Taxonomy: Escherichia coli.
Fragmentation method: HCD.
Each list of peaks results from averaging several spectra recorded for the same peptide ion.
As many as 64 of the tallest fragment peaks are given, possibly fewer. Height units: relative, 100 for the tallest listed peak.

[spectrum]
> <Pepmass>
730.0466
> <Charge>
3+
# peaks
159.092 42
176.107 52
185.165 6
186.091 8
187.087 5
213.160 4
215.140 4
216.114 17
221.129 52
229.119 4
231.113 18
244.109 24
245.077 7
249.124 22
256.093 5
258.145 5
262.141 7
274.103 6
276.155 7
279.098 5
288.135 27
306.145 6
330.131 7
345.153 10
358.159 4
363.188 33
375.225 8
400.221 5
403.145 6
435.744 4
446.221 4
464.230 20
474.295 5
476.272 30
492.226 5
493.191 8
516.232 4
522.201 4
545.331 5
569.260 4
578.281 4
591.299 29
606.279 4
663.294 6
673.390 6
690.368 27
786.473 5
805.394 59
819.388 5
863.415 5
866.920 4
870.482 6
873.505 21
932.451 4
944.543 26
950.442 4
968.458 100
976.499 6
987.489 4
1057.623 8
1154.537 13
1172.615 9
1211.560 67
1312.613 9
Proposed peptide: IAIHLN[Deamidated]DTHPVLSIPEMMR
Estimated probability: 60%
Runners-up: none found
Explained peaks:
663.29,y5+
863.42,y7+
976.50,y8+
1172.62,y10+
578.28,y10-NH3++